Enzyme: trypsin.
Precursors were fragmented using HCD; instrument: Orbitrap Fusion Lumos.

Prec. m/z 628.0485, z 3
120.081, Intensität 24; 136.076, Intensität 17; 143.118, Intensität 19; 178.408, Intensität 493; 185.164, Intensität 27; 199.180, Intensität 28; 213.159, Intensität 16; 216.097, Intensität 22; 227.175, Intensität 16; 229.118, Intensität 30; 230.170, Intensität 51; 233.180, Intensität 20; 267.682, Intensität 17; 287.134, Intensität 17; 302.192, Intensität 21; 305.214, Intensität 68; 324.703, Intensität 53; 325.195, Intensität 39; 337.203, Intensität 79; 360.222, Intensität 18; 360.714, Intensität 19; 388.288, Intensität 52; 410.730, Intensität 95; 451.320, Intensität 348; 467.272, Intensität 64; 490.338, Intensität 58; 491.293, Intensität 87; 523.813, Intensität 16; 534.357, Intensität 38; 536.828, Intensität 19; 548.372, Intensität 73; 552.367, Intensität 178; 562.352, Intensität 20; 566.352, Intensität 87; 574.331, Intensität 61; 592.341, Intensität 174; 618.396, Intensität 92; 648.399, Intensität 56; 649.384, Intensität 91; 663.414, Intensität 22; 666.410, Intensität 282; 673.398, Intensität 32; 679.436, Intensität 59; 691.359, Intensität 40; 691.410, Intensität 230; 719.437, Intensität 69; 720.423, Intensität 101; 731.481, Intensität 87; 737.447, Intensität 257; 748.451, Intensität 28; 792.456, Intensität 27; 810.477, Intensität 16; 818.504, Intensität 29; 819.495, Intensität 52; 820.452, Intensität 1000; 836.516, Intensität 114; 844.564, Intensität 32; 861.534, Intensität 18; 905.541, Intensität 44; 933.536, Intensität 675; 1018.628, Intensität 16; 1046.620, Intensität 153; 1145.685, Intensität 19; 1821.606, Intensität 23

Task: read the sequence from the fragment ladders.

Precursor (3+) at m/z 628.0485: neutral mass 1881.124 Da.

y series from the C-terminal end, starting value H2O + H+ (19.018):
y1 451.320: +432.302 = K(+304.21)
y2 552.367: +101.047 = T
y3 666.410: +114.043 = N
y4 737.447: +71.037 = A
y5 836.516: +99.069 = V
Intact peptide (MH+) less the final y ion: 1045.61 = a stretch that the mass alone does not identify

b ladder, starting at 1.007 for a proton, read from the N-terminus:
b1 491.293: +490.286 = W with the terminal +304.21
b2 592.341: +101.048 = T
b3 691.410: +99.069 = V
b4 820.452: +129.042 = E
b5 933.536: +113.084 = L/I
b6 1046.620: +113.084 = L/I
b7 1145.685: +99.065 = V

The peptide that matches is (tmtpro)-WTVELIVANTK(tmtpro), with a calculated mass of 1881.122 Da. Telling L from I takes more than these masses.

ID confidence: almost certain
Matched peaks: 451.320 is y1+, 552.367 is y2+, 666.410 is y3+, 737.447 is y4+, 836.516 is y5+, 491.293 is b1+, 592.341 is b2+, 691.410 is b3+, 820.452 is b4+, 933.536 is b5+, 1046.620 is b6+, 1145.685 is b7+, 534.357 is y2-H2O+, 267.682 is y2-H2O++, 648.399 is y3-H2O+, 649.384 is y3-NH3+, 324.703 is y3-H2O++, 325.195 is y3-NH3++, 719.437 is y4-H2O+, 720.423 is y4-NH3+, 360.222 is y4-H2O++, 360.714 is y4-NH3++, 818.504 is y5-H2O+, 819.495 is y5-NH3+, 574.331 is b2-H2O+, 673.398 is b3-H2O+, 663.414 is a3+, 792.456 is a4+, 905.541 is a5+, 1018.628 is a6+, 185.164 is internal IV-CO, 199.180 is internal LI-CO, 213.159 is internal IV, 216.097 is internal NT, 227.175 is internal LI, 229.118 is internal VE, 287.134 is internal ANT, 305.214 is tag ion